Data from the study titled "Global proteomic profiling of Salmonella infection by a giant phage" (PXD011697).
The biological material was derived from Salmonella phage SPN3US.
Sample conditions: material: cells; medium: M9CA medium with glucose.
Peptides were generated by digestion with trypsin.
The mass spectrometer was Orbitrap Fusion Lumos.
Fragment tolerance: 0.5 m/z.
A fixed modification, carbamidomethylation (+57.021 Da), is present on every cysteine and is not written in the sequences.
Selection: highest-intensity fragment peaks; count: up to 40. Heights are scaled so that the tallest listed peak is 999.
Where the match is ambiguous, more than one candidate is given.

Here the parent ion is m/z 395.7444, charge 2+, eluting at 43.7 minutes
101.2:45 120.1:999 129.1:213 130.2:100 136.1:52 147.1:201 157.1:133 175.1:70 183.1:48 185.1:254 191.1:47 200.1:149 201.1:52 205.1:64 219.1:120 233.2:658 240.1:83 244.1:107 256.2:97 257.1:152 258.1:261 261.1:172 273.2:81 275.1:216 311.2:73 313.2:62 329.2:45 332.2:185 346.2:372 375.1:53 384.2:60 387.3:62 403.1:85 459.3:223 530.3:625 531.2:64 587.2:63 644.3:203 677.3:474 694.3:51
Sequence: IFALAQK - confident, 99%
Elemental formula: C38H63N9O9
Precursor mass error: -0.8 ppm
Share of listed intensity explained: 73%
Bond coverage: 6 of 6
Stretches of unproven order: none
Ion assignments: 147.1: y1, 275.1: y2, 346.2: y3, 459.3: y4, 530.3: y5, 677.3: y6, 261.1: b2, 332.2: b3, 644.3: b6, 129.1: y1-H2O, 257.1: y2-H2O, 258.1: y2-NH3, 329.2: y3-NH3, 244.1: b2-NH3, 233.2: a2, 120.1: Imm-F, 531.2: y5 isotope